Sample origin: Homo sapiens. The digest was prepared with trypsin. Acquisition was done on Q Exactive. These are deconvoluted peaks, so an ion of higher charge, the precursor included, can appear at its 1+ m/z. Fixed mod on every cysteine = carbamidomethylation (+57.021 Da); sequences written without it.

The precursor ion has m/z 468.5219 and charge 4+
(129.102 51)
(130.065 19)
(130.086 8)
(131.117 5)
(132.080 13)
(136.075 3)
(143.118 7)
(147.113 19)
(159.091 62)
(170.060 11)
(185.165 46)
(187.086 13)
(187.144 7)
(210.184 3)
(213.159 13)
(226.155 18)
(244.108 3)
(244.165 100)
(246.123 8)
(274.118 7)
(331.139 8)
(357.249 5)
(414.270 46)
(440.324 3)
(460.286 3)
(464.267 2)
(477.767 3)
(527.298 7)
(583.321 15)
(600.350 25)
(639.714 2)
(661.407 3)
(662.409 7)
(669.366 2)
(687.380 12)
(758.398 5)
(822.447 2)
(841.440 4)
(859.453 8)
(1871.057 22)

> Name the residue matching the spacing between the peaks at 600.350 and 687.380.
The gap is 87.030, which matches serine (S), residue mass 87.032.

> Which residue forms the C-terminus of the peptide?
Lysine [K].

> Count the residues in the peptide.
Number of residues: 17.

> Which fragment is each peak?
147.11 -> y1 | 244.17 -> y2 | 357.25 -> y3 | 414.27 -> y4 | 600.35 -> y5 | 687.38 -> y6 | 213.16 -> b2 | 440.32 -> b4 | 129.10 -> y1-H2O | 130.09 -> y1-NH3 | 226.16 -> y2-H2O | 583.32 -> y5-NH3 | 669.37 -> y6-H2O | 527.30 -> b10-H2O²⁺ | 185.17 -> a2 | 464.27 -> precursor-NH3⁴⁺ | 1871.06 -> precursor | 244.11 -> internal-WG | 246.12 -> internal-SW-CO | 274.12 -> internal-SW | 331.14 -> internal-SWG | 159.09 -> imm W

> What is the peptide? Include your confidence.
VIKVDKDTATLSWGLPK, probability 99%